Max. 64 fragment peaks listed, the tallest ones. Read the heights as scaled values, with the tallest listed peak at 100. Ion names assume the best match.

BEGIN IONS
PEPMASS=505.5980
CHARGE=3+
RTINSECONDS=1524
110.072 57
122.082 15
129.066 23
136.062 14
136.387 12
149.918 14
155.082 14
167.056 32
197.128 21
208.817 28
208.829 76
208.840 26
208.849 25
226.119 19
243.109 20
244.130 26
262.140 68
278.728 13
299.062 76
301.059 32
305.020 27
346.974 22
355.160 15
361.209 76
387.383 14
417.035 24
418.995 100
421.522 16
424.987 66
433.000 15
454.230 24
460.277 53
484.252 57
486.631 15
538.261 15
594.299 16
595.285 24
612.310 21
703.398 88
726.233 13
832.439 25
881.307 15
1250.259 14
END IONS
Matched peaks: {"262.140": "y2 +DK", "361.209": "y3 +V", "460.277": "y4 +V", "703.398": "y7 +GSV", "832.439": "y8 +E", "484.252": "b5", "612.310": "b7 +AG", "244.130": "y2-H2O", "538.261": "b6-NH3", "594.299": "b7-H2O", "595.285": "b7-NH3", "243.109": "int. AGN"}
Interpretation: QIAGNAGAEGSVVVDK (90%)
Modifications: none
Chemical formula: C63H107N19O24
Theoretical neutral mass: 1513.7736 Da
Error: -1.0 ppm
Share of listed intensity explained: 36%
Backbone bonds with an ion: 7 of 15
Residues the ladder does not order: Q1-N5, A6-G7, G10-V12, D15-K16

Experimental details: Digestion was done with trypsin. The fragmentation method was HCD, and the measurements were made on Q Exactive HF.